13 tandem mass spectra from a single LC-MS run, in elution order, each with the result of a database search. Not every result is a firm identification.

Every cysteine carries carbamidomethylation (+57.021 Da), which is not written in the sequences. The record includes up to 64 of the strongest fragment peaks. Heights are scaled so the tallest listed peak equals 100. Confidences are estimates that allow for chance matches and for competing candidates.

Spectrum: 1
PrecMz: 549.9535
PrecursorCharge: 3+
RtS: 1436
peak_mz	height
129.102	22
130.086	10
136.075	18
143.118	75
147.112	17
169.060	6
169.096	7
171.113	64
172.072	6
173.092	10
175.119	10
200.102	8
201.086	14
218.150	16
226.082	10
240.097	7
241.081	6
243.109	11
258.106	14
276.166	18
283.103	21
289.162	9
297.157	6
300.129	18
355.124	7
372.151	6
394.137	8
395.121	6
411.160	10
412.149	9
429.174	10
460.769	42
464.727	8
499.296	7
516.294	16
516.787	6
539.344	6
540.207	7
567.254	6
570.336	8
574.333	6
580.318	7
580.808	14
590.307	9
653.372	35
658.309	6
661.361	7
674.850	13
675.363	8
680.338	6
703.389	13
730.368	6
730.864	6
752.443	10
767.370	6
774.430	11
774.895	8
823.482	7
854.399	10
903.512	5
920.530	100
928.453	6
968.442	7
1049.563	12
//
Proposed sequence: VAEGNQEPAVHNALAK 0.99
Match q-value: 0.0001
Residues the ladder does not order: G4-Q6, H11-L14
Fragment ions:
920.530 y9
143.118 a2
171.113 b2
460.769 y9 2+
653.372 y6
129.102 y1-H2O
300.129 GNQ internal
147.112 y1
218.150 y2
516.294 y10-H2O 2+
201.086 AE internal
580.808 y11-NH3 2+
258.106 QE internal
674.850 y13 2+
1049.563 y10
243.109 NQ internal
173.092 AE-CO internal
429.174 EGNQ internal
130.086 y1-NH3
752.443 y7
590.307 PAVHNA internal
774.895 y15 2+
169.096 PA internal
823.482 y8
240.097 QE-H2O internal
580.318 y11-H2O 2+
730.864 y14-NH3 2+
372.151 NQE internal
730.368 y14-H2O 2+
172.072 GN internal
903.512 y9-NH3

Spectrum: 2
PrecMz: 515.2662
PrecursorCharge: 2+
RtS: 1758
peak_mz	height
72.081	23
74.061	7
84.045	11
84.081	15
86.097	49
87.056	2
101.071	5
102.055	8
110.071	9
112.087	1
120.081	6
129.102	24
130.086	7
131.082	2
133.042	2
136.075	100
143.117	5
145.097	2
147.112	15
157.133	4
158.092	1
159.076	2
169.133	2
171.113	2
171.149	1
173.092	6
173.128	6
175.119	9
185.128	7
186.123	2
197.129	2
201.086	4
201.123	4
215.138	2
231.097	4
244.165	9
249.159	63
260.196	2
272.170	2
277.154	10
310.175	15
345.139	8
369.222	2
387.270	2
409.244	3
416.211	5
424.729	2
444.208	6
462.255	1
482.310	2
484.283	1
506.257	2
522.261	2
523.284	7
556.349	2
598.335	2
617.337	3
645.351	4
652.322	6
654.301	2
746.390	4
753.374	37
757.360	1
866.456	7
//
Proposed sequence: YLTENVYK 0.99
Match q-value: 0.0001
Residues the ladder does not order: none
Fragment ions:
136.075 imm(Y)
249.159 a2
86.097 imm(L/I)
753.374 y6
129.102 y1-H2O
72.081 imm(V)
147.112 y1
310.175 y2
84.081 imm(K-NH3)
84.045 imm(E-H2O)
277.154 b2
345.139 TEN internal
102.055 imm(E)
866.456 y7
523.284 y4
74.061 imm(T)
130.086 y1-NH3
652.322 y5
444.208 TENV internal
231.097 TE internal
409.244 y3
506.257 precursor-H2O 2+
87.056 imm(N)
215.138 LT internal
424.729 y7-H2O 2+
197.129 LT-H2O internal

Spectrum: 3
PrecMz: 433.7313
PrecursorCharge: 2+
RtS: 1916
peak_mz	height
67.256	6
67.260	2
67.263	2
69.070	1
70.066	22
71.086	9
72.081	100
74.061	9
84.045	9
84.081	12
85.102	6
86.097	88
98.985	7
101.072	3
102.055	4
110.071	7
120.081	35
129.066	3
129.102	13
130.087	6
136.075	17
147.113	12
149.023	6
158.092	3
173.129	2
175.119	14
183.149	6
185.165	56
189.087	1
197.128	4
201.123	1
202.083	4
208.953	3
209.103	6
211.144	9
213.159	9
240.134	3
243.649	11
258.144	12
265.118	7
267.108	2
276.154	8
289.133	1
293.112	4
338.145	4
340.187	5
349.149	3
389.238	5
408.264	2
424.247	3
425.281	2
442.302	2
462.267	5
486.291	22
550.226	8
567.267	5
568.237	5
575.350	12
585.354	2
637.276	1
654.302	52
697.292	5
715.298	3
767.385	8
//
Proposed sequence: VISNFMR 0.95
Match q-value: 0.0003
Residues the ladder does not order: N4-M6
Fragment ions:
72.081 imm(V)
86.097 imm(L/I)
185.165 a2
654.302 y5
120.081 imm(F)
175.119 y1
213.159 b2
767.385 y6
567.267 y4
202.083 SN internal
349.149 SNF internal
158.092 y1-NH3
173.129 IS-CO internal
637.276 y5-NH3
201.123 IS internal
289.133 y2-NH3

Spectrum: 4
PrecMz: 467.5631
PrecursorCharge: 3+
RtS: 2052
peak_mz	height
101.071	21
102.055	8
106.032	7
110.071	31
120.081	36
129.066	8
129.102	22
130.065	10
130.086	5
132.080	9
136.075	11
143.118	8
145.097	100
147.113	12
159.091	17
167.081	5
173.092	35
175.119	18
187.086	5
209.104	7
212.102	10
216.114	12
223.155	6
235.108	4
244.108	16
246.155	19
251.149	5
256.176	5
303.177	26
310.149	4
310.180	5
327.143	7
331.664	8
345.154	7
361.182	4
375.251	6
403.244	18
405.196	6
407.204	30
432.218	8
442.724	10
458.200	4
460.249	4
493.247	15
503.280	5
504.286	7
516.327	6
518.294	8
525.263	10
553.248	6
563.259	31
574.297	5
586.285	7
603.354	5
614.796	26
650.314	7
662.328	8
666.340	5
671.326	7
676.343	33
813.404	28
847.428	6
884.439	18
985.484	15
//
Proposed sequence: TAGWTAHIMEQR 0.99
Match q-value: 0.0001
Residues the ladder does not order: none
Fragment ions:
145.097 a2
173.092 b2
676.343 y5
563.259 y4
110.071 imm(H)
407.204 y6 2+
813.404 y6
303.177 y2
614.796 y10 2+
101.071 imm(Q)
884.439 y7
175.119 y1
159.091 imm(W)
244.108 GW internal
985.484 y8
493.247 y8 2+
216.114 GW-CO internal
212.102 b3-H2O
442.724 y7 2+
432.218 y3
129.066 AG internal
102.055 imm(E)
650.314 y11 2+
586.285 y9 2+
345.154 GWT internal
209.104 AH internal
327.143 GWT-H2O internal
223.155 HI-CO internal
251.149 HI internal
310.149 TAH internal

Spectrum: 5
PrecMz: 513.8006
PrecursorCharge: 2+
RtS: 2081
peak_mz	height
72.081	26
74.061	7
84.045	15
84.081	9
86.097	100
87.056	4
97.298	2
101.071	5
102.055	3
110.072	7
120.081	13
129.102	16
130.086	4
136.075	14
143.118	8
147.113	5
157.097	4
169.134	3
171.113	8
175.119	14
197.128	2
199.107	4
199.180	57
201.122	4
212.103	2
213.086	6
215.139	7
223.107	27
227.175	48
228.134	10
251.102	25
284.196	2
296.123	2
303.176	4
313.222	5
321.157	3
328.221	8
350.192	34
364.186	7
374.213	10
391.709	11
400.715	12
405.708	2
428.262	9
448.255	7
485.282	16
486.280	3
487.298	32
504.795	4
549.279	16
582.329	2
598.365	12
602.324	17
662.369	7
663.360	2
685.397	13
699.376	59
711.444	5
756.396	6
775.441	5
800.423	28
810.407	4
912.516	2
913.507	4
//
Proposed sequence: LLTPDLAQR 0.99
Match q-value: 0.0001
Residues the ladder does not order: none
Fragment ions:
86.097 imm(L/I)
699.376 y6
199.180 a2
227.175 b2
350.192 y6 2+
487.298 y4
800.423 y7
602.324 y5
84.045 imm(Q-NH3)
175.119 y1
400.715 y7 2+
391.709 y7-H2O 2+
374.213 y3
328.221 b3
171.113 TP-CO internal
448.255 y8-H2O 2+
74.061 imm(T)
215.139 LT internal
213.086 PD internal
101.071 imm(Q)
504.795 precursor-H2O 2+
913.507 y8
199.107 TP internal
303.176 y2
197.128 LT-H2O internal

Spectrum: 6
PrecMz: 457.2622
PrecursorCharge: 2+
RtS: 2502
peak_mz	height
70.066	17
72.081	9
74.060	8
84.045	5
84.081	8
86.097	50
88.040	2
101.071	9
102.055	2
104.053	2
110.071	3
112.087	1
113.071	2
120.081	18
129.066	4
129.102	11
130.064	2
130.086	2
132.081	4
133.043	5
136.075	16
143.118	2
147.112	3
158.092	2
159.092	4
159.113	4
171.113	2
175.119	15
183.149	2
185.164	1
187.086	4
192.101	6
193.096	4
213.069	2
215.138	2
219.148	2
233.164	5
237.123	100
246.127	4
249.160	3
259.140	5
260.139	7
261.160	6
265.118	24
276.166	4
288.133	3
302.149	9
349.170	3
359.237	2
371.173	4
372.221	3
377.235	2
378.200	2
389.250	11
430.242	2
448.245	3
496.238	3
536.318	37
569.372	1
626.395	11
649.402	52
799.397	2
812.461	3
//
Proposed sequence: TYLFLTR 0.99
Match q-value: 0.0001
Residues the ladder does not order: none
Fragment ions:
237.123 a2
649.402 y5
86.097 imm(L/I)
536.318 y4
265.118 b2
120.081 imm(F)
136.075 imm(Y)
175.119 y1
389.250 y3
74.060 a1
261.160 LF internal
259.140 y2-NH3
233.164 LF-CO internal
276.166 y2
812.461 y6
372.221 y3-NH3
158.092 y1-NH3
378.200 b3
215.138 LT internal
112.087 imm(R-NH3)

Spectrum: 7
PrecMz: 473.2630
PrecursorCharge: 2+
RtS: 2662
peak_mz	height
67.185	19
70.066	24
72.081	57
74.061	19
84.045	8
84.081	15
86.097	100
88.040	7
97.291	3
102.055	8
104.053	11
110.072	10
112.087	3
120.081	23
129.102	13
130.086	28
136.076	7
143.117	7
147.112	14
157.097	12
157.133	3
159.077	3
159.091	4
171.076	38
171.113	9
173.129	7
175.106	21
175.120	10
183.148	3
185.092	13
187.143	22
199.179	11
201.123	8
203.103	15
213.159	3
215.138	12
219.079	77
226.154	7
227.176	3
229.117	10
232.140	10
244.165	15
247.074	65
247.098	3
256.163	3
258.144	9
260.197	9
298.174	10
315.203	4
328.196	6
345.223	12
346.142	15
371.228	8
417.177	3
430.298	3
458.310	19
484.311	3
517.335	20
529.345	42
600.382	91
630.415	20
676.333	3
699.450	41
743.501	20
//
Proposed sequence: DMVAAIIGR 0.99
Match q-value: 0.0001
Residues the ladder does not order: D1-M2
Fragment ions:
86.097 imm(L/I)
600.382 y6
219.079 a2
247.074 b2
72.081 imm(V)
529.345 y5
699.450 y7
458.310 y4
346.142 b3
345.223 y3
199.179 II-CO internal
104.053 imm(M)
232.140 y2
175.120 y1
171.113 VA internal
88.040 a1
143.117 VA-CO internal
328.196 y3-NH3
256.163 AAI internal
417.177 b4
112.087 imm(R-NH3)
227.176 II internal
Likely co-fragmented peptide: TTLISGLLK (2+, m/z 473.30): y1 147.112, b2 203.103, y2 260.197, y4 430.298, y5 517.335, y6 630.415, y7 743.501

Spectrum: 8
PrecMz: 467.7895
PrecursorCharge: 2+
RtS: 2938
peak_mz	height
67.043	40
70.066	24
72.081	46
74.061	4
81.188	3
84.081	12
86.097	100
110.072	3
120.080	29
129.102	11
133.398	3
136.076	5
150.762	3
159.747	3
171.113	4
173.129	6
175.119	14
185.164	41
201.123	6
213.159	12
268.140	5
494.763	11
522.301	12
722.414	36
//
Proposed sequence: VLSLLSFR 0.80
Fragment ions:
86.097 imm(L/I)
72.081 imm(V)
185.164 a2
722.414 y6
120.080 imm(F)
175.119 y1
213.159 b2
522.301 y4
201.123 LS internal
173.129 LS-CO internal

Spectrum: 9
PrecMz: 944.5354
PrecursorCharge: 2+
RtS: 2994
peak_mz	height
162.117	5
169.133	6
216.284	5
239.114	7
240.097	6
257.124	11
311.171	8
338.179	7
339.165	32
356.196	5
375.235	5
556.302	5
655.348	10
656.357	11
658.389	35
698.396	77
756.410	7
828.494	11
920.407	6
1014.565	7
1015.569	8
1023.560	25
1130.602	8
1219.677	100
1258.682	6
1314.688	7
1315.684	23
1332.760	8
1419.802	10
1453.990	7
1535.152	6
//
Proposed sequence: QQVLSLPVPLDPAVQQR 0.90
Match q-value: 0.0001
Residues the ladder does not order: P7-V8, P9-D11, P12-R17
Fragment ions:
1219.677 y11
698.396 y6
339.165 b3-NH3
1023.560 y9
257.124 b2
1419.802 y13
1332.760 y12
338.179 b3-H2O
239.114 b2-H2O
240.097 b2-NH3
356.196 b3
556.302 b5

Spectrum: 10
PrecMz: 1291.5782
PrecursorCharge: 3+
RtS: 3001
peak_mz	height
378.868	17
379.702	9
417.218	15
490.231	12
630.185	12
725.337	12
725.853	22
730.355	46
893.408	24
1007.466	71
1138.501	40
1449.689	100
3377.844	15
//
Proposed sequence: SKYEPELGFIEAEQDENEEDAPTLMNYGNAAGGQR 0.60
Fragment ions:
1449.689 y14
1007.466 y10
730.355 y8
1138.501 y11
893.408 y9
417.218 y4
490.231 b4-H2O
725.337 y14 2+

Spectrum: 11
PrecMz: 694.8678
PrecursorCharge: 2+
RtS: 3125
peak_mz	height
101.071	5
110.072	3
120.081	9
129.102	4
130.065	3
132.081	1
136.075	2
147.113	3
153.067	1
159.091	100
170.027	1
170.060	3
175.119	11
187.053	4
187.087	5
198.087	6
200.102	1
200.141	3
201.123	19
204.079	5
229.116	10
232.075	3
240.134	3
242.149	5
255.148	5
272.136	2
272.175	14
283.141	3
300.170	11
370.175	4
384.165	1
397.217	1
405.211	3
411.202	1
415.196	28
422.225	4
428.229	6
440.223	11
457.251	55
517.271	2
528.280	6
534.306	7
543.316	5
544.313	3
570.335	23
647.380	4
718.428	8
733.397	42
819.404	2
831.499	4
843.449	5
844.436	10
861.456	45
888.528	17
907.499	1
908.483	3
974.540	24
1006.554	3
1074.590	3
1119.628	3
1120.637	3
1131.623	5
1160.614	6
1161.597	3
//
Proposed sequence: DIWLQYLPANR 0.99
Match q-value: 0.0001
Residues the ladder does not order: D1-I2, P8-N10
Fragment ions:
159.091 imm(W)
457.251 y4
861.456 y7
733.397 y6
415.196 b3
974.540 y8
570.335 y5
201.123 a2
272.175 IW-CO internal
175.119 y1
300.170 IW internal
440.223 y4-NH3
229.116 b2
844.436 y7-NH3
428.229 WLQ internal
528.280 b4
1160.614 y9
101.071 imm(Q)
242.149 LQ internal
283.141 PAN internal
405.211 LQY internal
272.136 y2-NH3
819.404 b6
136.075 imm(Y)

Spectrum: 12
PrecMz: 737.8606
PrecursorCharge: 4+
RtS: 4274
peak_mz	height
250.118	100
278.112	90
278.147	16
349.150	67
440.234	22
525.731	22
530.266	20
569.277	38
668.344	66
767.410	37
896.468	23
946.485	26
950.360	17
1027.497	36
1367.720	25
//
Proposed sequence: NYAPDLDEDGAVHLAVGALMEVVEAGHR 0.90
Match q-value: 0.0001
Residues the ladder does not order: N1-Y2, P4-A15, V16-L19, M20-E21, A25-R28
Fragment ions:
250.118 a2
278.112 b2
349.150 b3
668.344 y6
569.277 y5
767.410 y7
1027.497 y9
1367.720 y13
440.234 y4

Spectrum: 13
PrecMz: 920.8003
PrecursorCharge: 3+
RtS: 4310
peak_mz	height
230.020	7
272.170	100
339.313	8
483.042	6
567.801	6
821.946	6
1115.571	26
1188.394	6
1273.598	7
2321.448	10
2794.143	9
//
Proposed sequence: GSASDLCSLVQTLATELLQTERDPR 0.60
Fragment ions:
272.170 y2
1115.571 y19 2+
821.946 y14 2+

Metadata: The sample is from Toxoplasma gondii GT1. Toxoplasma gondii tachyzoites with the rhoptry kinase RON13 knocked down were compared with parental parasites. RON4 was immunoprecipitated and analysed by mass spectrometry to study the RON complex. The study aims to show how RON13 affects phosphorylation and invasion. Digest: trypsin. Measurements were performed with Q Exactive Plus as the instrument.